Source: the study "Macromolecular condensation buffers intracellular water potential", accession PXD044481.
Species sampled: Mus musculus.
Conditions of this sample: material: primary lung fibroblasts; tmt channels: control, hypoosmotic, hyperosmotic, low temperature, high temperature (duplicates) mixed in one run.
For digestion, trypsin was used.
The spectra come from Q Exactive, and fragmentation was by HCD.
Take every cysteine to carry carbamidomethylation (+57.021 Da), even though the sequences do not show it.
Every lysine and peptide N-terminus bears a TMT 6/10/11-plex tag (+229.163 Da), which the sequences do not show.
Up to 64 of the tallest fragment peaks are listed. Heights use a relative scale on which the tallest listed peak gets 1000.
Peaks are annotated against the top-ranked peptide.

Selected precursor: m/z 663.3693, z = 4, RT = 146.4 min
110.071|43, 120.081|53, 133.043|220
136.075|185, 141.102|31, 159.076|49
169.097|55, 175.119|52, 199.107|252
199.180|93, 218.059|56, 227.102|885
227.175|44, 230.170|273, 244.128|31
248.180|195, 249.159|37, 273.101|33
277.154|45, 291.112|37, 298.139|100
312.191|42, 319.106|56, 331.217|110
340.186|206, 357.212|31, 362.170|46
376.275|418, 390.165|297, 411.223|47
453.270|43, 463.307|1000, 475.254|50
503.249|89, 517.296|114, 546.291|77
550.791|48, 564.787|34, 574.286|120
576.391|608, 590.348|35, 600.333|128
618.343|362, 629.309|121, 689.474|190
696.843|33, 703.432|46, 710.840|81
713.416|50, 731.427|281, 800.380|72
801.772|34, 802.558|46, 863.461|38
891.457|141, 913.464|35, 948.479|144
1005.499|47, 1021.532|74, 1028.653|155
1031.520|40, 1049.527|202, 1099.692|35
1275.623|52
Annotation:
376.275	y_1
463.307	y_2
576.391	y_3
689.474	y_4
802.558	y_5
1028.653	y_7
1099.692	y_8
331.217	b_1
517.296	b_2
618.343	b_3
731.427	b_4
891.457	b_5
948.479	b_6
1049.527	b_7
1275.623	b_9
600.333	b_3-H2O
713.416	b_4-H2O
1031.520	b_7-H2O
590.348	a_3
703.432	a_4
863.461	a_5
1021.532	a_7
141.102	int AP-CO
159.076	int GT
169.097	int AP
199.107	int TP
199.180	int II-CO
218.059	int CG
227.102	int PE
227.175	int II
249.159	int YL-CO
277.154	int YL
298.139	int APE
319.106	int CGT
340.186	int PEI
390.165	int PEY
411.223	int LAPE
453.270	int PEII
503.249	int PEYL
574.286	int PEYLA
133.043	imm. C(cam)
136.075	imm. Y
230.170	cleaved tag
Interpretation: TWTLCGTPEYLAPEIILSK
Conf.: 99%
Modifications: only the fixed ones | Share of listed intensity explained: 86% | Backbone bonds with an ion: 15 of 18 | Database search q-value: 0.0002 | Measured neutral mass: 2649.448 Da